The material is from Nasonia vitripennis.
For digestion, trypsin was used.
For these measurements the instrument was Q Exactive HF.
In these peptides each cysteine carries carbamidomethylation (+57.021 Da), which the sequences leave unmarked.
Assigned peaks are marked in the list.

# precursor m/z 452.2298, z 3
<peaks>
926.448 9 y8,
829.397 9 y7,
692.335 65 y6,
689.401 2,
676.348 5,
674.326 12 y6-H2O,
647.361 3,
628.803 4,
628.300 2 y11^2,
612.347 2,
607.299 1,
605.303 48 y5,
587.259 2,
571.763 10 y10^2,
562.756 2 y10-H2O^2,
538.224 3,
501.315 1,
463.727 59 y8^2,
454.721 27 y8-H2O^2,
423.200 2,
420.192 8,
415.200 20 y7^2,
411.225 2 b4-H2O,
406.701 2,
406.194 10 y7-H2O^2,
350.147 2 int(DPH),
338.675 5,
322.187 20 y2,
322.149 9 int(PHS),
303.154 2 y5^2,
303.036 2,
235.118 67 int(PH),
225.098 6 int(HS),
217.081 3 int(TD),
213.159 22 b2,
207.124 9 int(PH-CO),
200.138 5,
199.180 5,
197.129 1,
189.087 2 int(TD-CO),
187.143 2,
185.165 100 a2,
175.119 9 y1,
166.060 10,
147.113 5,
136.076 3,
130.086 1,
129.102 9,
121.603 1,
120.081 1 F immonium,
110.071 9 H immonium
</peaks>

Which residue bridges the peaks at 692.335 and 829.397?
Observed difference: 137.062. Matching residue: histidine (H). Residue mass: 137.059.

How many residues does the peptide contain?
A total of 12 residues.

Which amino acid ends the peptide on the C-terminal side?
R (arginine).

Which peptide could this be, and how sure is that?
VITDPHSPGEFR
Certainty: 0.99